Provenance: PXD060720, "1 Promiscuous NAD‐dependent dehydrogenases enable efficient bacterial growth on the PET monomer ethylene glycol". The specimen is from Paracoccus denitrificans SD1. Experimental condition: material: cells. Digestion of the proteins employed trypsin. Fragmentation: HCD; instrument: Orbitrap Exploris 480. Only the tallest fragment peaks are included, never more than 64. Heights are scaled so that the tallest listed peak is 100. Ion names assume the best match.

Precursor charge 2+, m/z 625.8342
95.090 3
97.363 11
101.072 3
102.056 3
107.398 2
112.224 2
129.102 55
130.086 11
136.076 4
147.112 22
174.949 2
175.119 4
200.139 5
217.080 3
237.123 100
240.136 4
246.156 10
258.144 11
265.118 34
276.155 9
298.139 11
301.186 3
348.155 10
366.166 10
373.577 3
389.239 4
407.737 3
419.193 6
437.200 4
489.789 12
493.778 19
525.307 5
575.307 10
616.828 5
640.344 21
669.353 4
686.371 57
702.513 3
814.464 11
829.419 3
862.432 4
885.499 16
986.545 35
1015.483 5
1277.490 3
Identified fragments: immonium E = 102.06; y1-H2O = 129.10; y1-NH3 = 130.09; immonium Y = 136.08; y1 = 147.11; internal-AK = 200.14; a2 = 237.12; y2-H2O = 258.14; b2 = 265.12; y2 = 276.16; internal-PAE = 298.14; internal-TAK = 301.19; b3-H2O = 348.16; b3 = 366.17; y3 = 389.24; y7^2 = 407.74; b4-H2O = 419.19; b4 = 437.20; y9^2 = 493.78; y10^2 = 575.31; precursor-H2O^2 = 616.83; y6-NH3 = 669.35; y6 = 686.37; y7 = 814.46; b8 = 862.43; y8 = 885.50; y9 = 986.55
Best hit: TYTAKPAEIEK
Estimated confidence: 99%
Calculated monoisotopic mass: 1249.6554 Da; Precursor mass error: -1.3 ppm; Share of listed intensity explained: 82%; Cleavages seen: 8 of 10; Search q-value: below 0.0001; Observed mass: 1249.654 Da